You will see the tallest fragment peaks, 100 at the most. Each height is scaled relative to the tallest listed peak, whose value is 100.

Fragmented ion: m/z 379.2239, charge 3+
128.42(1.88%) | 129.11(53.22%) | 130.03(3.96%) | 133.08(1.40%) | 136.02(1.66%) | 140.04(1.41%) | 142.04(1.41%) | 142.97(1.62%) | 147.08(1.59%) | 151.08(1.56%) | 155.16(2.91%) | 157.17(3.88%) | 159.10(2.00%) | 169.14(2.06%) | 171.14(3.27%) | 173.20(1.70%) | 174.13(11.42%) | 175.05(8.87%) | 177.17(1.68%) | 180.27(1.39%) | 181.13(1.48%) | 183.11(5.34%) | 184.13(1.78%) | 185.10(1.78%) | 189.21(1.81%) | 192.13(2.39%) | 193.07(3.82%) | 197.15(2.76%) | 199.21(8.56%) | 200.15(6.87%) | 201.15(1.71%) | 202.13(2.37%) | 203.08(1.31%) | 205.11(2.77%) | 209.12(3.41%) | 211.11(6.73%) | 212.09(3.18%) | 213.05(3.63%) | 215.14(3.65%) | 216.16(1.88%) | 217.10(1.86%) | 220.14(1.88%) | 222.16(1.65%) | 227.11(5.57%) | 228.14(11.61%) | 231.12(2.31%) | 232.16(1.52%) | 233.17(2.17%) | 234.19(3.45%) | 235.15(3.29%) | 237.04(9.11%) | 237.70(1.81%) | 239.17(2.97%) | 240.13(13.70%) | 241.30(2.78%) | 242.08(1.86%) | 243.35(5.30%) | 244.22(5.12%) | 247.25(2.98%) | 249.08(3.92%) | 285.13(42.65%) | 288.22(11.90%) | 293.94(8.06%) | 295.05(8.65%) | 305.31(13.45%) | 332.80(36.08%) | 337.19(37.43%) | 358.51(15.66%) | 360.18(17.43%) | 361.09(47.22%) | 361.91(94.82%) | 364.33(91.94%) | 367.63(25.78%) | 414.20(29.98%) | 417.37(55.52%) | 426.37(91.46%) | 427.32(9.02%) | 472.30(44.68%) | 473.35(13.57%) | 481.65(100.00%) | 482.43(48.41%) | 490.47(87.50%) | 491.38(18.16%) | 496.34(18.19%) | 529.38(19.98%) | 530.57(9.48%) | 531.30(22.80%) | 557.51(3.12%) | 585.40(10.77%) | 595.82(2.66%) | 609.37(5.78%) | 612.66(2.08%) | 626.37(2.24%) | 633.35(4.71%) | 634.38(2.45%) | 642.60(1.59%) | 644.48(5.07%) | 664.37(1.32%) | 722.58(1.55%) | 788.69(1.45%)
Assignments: 129.11: a1 | 237.04: y4²⁺ | 285.13: b2 | 288.22: y2 | 305.31: y5²⁺ | 332.80: b5²⁺ | 361.91: y6²⁺ | 414.20: b3 | 426.37: y7²⁺ | 472.30: y4 | 473.35: y4+i | 481.65: b8²⁺ | 490.47: y8²⁺ | 609.37: y5
What it could be:
1. [Carbamidomethyl]-VQELHALLR (0.80)
2. something unlisted (0.20)
Neutral mass: 1134.650 Da

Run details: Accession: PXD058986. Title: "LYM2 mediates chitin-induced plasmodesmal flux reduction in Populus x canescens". Organism(s): Populus tremula x Populus alba. Sample conditions: strain: INRA 717-1B4; material: leaf; extract: chitin bead affinity pull-down, SDS-PAGE gel slice in-gel tryptic digest. Peptides were produced with trypsin as the protease. Acquisition instrument: LTQ Orbitrap Velos. Fragment masses are of low resolution, good to about 0.5 m/z.